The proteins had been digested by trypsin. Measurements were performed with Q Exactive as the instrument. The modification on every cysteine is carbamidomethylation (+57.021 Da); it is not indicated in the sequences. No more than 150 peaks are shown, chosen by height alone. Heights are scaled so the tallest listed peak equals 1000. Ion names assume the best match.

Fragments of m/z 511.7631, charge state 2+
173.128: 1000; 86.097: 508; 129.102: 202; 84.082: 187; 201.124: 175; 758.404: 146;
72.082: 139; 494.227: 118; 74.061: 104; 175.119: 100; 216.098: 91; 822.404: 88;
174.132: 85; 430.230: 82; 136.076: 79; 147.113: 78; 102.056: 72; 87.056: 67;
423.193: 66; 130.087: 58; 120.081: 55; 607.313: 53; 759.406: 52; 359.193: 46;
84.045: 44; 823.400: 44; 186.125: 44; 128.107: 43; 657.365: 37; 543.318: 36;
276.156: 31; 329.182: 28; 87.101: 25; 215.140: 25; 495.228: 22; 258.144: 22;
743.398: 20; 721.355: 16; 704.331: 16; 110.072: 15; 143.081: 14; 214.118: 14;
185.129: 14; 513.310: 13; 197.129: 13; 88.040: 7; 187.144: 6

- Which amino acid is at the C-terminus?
  Residue: lysine (K).

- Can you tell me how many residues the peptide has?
  Number of residues: 9.

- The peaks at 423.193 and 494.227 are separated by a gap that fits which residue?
  The step is 71.034; alanine (A) has residue mass 71.037 and matches it.

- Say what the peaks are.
  147.113 [y1 +K], 276.156 [y2 +E], 423.193 [y3 +M[+15.9949]], 494.227 [y4 +A], 607.313 [y5 +L], 721.355 [y6 +N], 822.404 [y7 +T], 201.124 [b2 +SI], 129.102 [y1-H2O], 130.087 [y1-NH3], 258.144 [y2-H2O], 359.193 [y3-CH4SO], 430.230 [y4-CH4SO], 543.318 [y5-CH4SO], 704.331 [y6-NH3], 758.404 [y7-CH4SO], 173.128 [a2], 185.129 [int. LA], 187.144 [int. IT-CO], 197.129 [int. IT-H2O], 215.140 [int. IT], 216.098 [int. TN], 329.182 [int. ITN], 74.061 [immonium T], 84.045 [immonium E-H2O], 84.082 [immonium K-NH3], 86.097 [immonium L/I], 87.056 [immonium N], 102.056 [immonium E], 87.101 [immonium L/I isotope], 174.132 [a2 isotope], 495.228 [y4 isotope], 759.406 [y7-CH4SO isotope]

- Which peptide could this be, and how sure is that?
  1. SITNLAM[+15.9949]EK	very high

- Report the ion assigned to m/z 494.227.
  m/z 494.227 is y4: the last 4 residues (AMEK), charge 1+.